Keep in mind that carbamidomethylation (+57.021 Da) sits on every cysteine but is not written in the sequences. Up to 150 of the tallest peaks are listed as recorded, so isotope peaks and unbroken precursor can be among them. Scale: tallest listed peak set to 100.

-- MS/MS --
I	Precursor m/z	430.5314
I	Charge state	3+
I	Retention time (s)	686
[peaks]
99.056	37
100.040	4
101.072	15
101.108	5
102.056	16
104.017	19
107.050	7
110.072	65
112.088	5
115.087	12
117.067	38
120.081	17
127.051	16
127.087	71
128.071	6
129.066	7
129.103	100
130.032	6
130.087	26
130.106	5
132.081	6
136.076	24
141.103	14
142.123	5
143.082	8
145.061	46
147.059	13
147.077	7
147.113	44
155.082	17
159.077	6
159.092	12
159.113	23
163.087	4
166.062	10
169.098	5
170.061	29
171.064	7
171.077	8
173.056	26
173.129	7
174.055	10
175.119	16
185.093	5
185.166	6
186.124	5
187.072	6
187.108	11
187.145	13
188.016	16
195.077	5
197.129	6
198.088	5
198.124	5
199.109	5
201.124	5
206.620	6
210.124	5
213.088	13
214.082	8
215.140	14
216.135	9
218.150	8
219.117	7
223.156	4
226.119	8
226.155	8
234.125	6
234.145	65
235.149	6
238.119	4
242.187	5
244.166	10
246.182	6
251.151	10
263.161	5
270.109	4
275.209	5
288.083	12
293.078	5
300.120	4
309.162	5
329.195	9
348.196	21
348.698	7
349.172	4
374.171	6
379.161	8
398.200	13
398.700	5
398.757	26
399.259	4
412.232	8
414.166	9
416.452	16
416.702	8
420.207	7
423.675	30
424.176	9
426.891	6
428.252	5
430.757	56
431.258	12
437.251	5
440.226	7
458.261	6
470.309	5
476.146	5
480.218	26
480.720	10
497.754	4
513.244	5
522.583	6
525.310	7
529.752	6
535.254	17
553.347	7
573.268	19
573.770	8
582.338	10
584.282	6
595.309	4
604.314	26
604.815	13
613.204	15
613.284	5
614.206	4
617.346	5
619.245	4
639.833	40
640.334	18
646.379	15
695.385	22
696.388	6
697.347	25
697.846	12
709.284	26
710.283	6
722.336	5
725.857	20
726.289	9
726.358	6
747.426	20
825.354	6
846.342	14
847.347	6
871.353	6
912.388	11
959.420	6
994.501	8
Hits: none found
Precursor neutral mass: 1288.572 Da

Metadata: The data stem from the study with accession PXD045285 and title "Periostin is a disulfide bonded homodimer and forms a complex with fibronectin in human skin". Sampled organism(s): Homo sapiens. Conditions of this sample: material: pulmonary fibroblasts; fraction: gel band 7; extract: silver-stained gel band, in-gel tryptic digest. Proteolysis: trypsin. The instrument was Orbitrap Eclipse, and the fragmentation method was HCD.